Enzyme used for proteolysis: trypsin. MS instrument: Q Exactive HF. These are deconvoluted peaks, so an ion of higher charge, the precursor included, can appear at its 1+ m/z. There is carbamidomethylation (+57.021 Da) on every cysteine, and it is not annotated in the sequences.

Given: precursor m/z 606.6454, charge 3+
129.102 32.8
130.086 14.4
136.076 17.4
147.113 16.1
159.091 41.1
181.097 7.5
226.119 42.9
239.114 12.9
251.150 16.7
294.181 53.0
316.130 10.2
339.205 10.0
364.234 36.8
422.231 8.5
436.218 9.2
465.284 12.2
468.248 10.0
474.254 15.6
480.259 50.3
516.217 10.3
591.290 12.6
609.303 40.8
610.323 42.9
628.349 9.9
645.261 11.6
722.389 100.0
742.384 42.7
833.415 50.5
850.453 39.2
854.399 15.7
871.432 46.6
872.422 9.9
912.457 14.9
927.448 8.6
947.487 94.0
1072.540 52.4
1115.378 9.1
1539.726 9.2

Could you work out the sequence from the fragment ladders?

The precursor at m/z 606.6454 with charge 3+ has a neutral mass of 1816.914 Da.

Stepping through the y ions from the C-terminus, beginning from water plus a proton (19.018):
y1 147.113: +128.095 = K
y2 294.181: +147.068 = F
y3 480.259: +186.078 = W
y4 609.303: +129.044 = E
y5 722.389: +113.086 = L/I
y6 850.453: +128.064 = Q
y7 947.487: +97.034 = P
Subtract the last y ion from the whole peptide (MH+): 870.43 = a gap, not read here

Take a proton (1.007) as the start and read the b series from the N-terminus:
b(n) 364.234: +363.227 = a gap, not read here
b(n) 465.284: +101.050 = T
b(n) 628.349: +163.065 = Y
b(n) 742.384: +114.035 = N
b(n) 871.432: +129.048 = E

Result: [gap 363.227]TYNEPQLEWFK, incomplete where a mass is shown. Any L could be I.

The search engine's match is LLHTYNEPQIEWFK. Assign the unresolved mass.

363.227: LLH, 363.227 by calculation
Calculated mass 1816.915 Da; observed 1816.914 Da.

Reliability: 99%
Annotated peaks: 129.102 y1-H2O, 130.086 y1-NH3, 136.076 imm. Y, 147.113 y1, 159.091 imm. W, 226.119 internal PQ, 239.114 internal HT, 251.150 internal LH, 294.181 y2, 316.130 internal EW, 339.205 internal PQI, 364.234 b3, 436.218 b7^2+, 465.284 b4, 468.248 internal EPQI, 474.254 y7^2+, 480.259 y3, 516.217 internal HTYN, 591.290 y4-H2O, 609.303 y4, 628.349 b5, 722.389 y5, 742.384 b6, 833.415 y6-NH3, 850.453 y6, 854.399 b7-NH3, 871.432 b7, 947.487 y7